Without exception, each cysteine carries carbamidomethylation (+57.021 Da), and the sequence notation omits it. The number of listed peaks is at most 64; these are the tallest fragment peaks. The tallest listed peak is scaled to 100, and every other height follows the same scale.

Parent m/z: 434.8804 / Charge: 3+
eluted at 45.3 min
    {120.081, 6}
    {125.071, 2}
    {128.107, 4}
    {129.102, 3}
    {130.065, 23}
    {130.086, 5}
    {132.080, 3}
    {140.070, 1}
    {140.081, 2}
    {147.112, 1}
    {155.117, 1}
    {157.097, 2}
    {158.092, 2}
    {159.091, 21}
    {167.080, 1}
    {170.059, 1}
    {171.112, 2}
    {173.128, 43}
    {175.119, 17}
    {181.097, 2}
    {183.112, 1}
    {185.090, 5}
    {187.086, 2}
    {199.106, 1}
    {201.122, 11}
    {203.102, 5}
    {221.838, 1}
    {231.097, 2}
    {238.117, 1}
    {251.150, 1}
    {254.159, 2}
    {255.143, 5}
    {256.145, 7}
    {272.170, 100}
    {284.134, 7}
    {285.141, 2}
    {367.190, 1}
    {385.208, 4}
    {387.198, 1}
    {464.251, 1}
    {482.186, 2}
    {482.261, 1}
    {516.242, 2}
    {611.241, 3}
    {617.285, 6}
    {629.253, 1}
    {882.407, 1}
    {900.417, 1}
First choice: TVTTPWTEDPR - 0.99
Modifications: none
Precursor mass error: -4.5 ppm
Explained intensity: 74%
Bond coverage: 7 of 10
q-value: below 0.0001
Source protein: Scm polycomb group protein like 2 (Scml2, B1AVB3)
Species: Mus musculus
Observed mass: 1301.619 Da
Order not fixed by the main ion series: T1-V2, P5-W6
Peaks accounted for:
158.092: y1-NH3
159.091: Imm-W
171.112: TP-CO internal
173.128: a2
175.119: y1
181.097: TP-H2O internal
183.112: b2-H2O
185.090: TT-H2O internal
199.106: TP internal
201.122: b2
203.102: TT internal
231.097: TE internal
254.159: y2-H2O
255.143: y2-NH3
272.170: y2
385.208: b4-H2O
387.198: y3
482.261: b5-H2O
516.242: y4
617.285: y5
629.253: PWTED internal
882.407: y7-H2O
900.417: y7

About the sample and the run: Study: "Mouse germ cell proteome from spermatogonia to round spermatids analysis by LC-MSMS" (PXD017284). Origin (species): Mus musculus. Sample details: material: male germ cells; fraction: fraction 1. The peptides come from proteins digested with trypsin. The fragmentation method was HCD, and the measurements were made on Q Exactive HF.